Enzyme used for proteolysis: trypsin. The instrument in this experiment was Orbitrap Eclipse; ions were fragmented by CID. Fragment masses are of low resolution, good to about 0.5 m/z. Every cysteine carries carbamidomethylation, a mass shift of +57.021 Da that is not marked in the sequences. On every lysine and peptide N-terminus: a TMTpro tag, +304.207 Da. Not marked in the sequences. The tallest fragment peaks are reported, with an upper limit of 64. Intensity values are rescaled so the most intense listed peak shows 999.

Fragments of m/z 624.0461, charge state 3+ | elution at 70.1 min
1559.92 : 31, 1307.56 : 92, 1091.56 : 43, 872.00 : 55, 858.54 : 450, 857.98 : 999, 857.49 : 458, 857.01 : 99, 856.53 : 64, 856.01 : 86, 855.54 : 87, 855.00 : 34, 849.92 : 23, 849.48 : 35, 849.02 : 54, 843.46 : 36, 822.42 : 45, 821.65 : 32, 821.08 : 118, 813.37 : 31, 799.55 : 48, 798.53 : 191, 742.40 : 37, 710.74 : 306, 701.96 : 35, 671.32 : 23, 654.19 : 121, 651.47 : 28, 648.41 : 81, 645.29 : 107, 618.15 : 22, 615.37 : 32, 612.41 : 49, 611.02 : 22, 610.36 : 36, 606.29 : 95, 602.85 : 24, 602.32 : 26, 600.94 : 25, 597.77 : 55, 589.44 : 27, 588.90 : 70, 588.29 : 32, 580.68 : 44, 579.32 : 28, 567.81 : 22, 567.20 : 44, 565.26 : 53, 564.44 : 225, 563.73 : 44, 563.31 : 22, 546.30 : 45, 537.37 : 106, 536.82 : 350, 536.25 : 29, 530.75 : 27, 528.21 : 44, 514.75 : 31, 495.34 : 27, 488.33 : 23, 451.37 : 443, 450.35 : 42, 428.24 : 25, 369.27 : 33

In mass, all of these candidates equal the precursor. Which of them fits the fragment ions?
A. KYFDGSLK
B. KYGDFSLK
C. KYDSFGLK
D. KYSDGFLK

(B)
Count the b and y ions that match: 9 for A, 11 for B, 9 for C and 8 for D.

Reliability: secure, 99%
Identified fragments: 451.37 (y1 +K) | 564.44 (y2 +L) | 651.47 (y3 +S) | 798.53 (y4 +F) | 369.27 (b1 2+ +K) | 536.82 (b4 2+ +YGD) | 610.36 (b5 2+ +F) | 654.19 (b6 2+ +S) | 710.74 (b7 2+ +L) | 645.29 (b6-H2O 2+ or b6-NH3 2+) | 565.26 (y2 13C) | 799.55 (y4 13C)